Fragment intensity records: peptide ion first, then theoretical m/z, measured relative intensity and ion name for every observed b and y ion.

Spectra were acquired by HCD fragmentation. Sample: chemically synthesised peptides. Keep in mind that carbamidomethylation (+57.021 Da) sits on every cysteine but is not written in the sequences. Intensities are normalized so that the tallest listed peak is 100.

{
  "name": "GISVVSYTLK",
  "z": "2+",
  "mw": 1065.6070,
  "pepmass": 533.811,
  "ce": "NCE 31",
  "masses": [147.113,171.113,258.145,260.197,355.708,357.213,361.245,405.242,524.308,611.340,710.408,809.477,896.509],
  "heights": [37,45,26,15,4,6,16,1,13,48,100,26,99],
  "annotation": ["y1+","b2+","b3+","y2+","y6++","b4+","y3+","y7++","y4+","y5+","y6+","y7+","y8+"]
}

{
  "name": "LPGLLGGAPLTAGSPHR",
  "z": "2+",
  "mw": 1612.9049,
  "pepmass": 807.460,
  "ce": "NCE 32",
  "masses": [175.119,211.144,268.166,381.250,409.231,468.257,494.334,551.355,553.284,608.377,617.339,624.321,673.881,679.414,702.391,725.369,750.918,776.466,838.453,935.506,1006.543,1063.564,1120.586,1233.670,1346.754,1403.775],
  "heights": [9,7,57,52,11,3,15,4,8,3,3,8,1,17,2,10,40,1,3,100,14,27,95,44,3,14],
  "annotation": ["y1+","b2+","b3+","b4+","y3+","y9++","b5+","b6+","y5+","b7+","y13++","y6+","y14++","b8+","y15++","y7+","y16++","b9+","y8+","y9+","y10+","y11+","y12+","y13+","y14+","y15+"]
}

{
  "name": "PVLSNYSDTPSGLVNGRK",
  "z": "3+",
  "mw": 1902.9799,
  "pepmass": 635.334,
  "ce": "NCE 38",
  "masses": [147.113,197.128,287.177,310.213,360.235,397.245,415.746,464.272,474.278,511.287,514.796,573.347,615.826,674.351,686.431,743.452,830.484,876.410,927.537,977.457,1028.585,1143.612,1230.644],
  "heights": [18,56,6,18,12,5,5,17,33,15,6,39,3,12,11,33,60,19,100,4,17,10,12],
  "annotation": ["y1+","b2+","y5++","b3+","y3+","b4+","y8++","y9++","y4+","b5+","y10++","y5+","y12++","b6+","y6+","y7+","y8+","b8+","y9+","b9+","y10+","y11+","y12+"]
}

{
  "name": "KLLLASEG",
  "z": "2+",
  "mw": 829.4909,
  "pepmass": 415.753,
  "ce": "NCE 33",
  "masses": [205.082,242.186,292.114,355.270,363.151,468.354,539.392,626.424,755.466],
  "heights": [31,26,40,80,9,100,89,54,9],
  "annotation": ["y2+","b2+","y3+","b3+","y4+","b4+","b5+","b6+","b7+"]
}

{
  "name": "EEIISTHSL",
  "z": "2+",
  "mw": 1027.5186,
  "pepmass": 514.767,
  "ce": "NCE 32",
  "masses": [110.071,132.102,219.134,259.092,329.182,356.193,372.177,457.241,544.273,657.357,770.441],
  "heights": [15,13,3,53,3,41,10,16,100,60,26],
  "annotation": ["immonium H","y1+","y2+","b2+","y6++","y3+","b3+","y4+","y5+","y6+","y7+"]
}

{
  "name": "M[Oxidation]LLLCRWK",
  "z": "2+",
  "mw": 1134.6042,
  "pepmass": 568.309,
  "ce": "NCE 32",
  "masses": [147.113,261.127,333.192,374.211,381.708,402.217,438.250,487.295,489.293,494.792,649.324,762.408,803.427,875.492,988.576],
  "heights": [8,51,6,47,6,2,27,2,11,8,56,98,5,100,13],
  "annotation": ["y1+","b2+","y2+","b3+","y5++","b6++","y6++","b4+","y3+","y7++","y4+","y5+","b6+","y6+","y7+"]
}

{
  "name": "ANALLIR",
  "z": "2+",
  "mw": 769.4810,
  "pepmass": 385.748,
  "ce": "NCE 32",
  "masses": [175.119,186.087,257.124,288.203,401.287,514.371,585.408,699.451],
  "heights": [46,57,17,22,100,51,72,11],
  "annotation": ["y1+","b2+","b3+","y2+","y3+","y4+","y5+","y6+"]
}

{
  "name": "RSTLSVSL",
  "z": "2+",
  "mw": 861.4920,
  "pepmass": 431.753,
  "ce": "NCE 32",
  "masses": [132.102,219.134,244.140,273.156,345.188,366.206,458.272,518.318,545.304,644.373,731.405],
  "heights": [68,94,2,2,7,5,20,3,100,70,38],
  "annotation": ["y1+","y2+","b2+","b5++","b3+","b7++","b4+","y5+","b5+","b6+","b7+"]
}

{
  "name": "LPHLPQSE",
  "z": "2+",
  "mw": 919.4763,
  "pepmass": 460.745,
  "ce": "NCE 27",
  "masses": [148.060,211.144,235.092,279.674,343.703,348.203,363.151,387.219,404.203,460.204,461.287,558.340,686.398,710.347,773.430,807.400],
  "heights": [62,5,100,2,16,33,3,4,1,31,55,11,58,2,16,12],
  "annotation": ["y1+","b2+","y2+","b5++","b6++","b3+","y3+","b7++","y7++","y4+","b4+","b5+","b6+","y6+","b7+","y7+"]
}

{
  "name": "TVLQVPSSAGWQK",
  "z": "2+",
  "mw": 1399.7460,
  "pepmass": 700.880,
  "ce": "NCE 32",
  "masses": [147.113,201.123,275.171,314.207,430.717,442.266,461.251,480.251,518.272,541.334,589.309,676.341,763.373,860.426,959.495,1087.553,1200.637],
  "heights": [1,42,3,12,6,16,4,2,8,6,4,5,5,100,20,5,7],
  "annotation": ["y1+","b2+","y2+","b3+","y8++","b4+","y3+","y9++","y4+","b5+","y5+","y6+","y7+","y8+","y9+","y10+","y11+"]
}

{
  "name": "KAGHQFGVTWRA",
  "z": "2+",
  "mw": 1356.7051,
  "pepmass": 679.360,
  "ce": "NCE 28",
  "masses": [200.139,246.156,257.161,394.220,432.235,522.278,533.283,551.283,579.794,615.312,632.352,669.347,689.373,825.437,836.441,964.500,1101.559,1158.580,1229.617],
  "heights": [11,6,5,53,10,28,35,42,59,61,8,18,69,18,100,93,17,23,14],
  "annotation": ["b2+","y2+","b3+","b4+","y3+","b5+","y4+","y9++","y10++","y11++","y5+","b6+","y6+","b8+","y7+","y8+","y9+","y10+","y11+"]
}

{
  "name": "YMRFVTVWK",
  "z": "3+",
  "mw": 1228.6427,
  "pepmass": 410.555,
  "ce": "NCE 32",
  "masses": [147.113,226.110,295.111,299.644,333.192,432.261,451.212,468.277,533.308,533.797,598.281,632.377,697.349,779.445,798.397,897.465],
  "heights": [50,4,2,2,100,17,38,12,29,42,22,2,8,2,6,1],
  "annotation": ["y1+","b3++","b2+","b4++","y2+","y3+","b3+","y7++","y4+","y8++","b4+","y5+","b5+","y6+","b6+","b7+"]
}

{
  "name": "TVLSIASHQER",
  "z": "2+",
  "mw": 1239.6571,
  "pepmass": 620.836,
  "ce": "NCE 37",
  "masses": [175.119,201.123,314.207,328.659,364.178,464.236,520.778,569.279,656.311,727.348,840.432,927.464,1040.548],
  "heights": [34,96,13,6,15,4,5,13,43,100,33,75,51],
  "annotation": ["y1+","b2+","b3+","y5++","y6++","y8++","y9++","y4+","y5+","y6+","y7+","y8+","y9+"]
}

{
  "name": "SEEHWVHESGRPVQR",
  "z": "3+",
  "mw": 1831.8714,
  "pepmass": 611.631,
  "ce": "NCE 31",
  "masses": [175.119,217.082,346.124,356.714,400.230,453.199,464.752,483.183,499.299,517.720,533.281,582.815,667.797,669.263,675.855,744.384,768.331,808.906,829.887,905.390,1034.433],
  "heights": [9,14,2,1,22,4,9,19,8,1,39,59,5,11,100,28,5,16,3,1,3],
  "annotation": ["y1+","b2+","b3+","y6++","y7++","b7++","y8++","b4+","y4+","b8++","y9++","y10++","b11++","b5+","y11++","y12++","b6+","y13++","b14++","b7+","b8+"]
}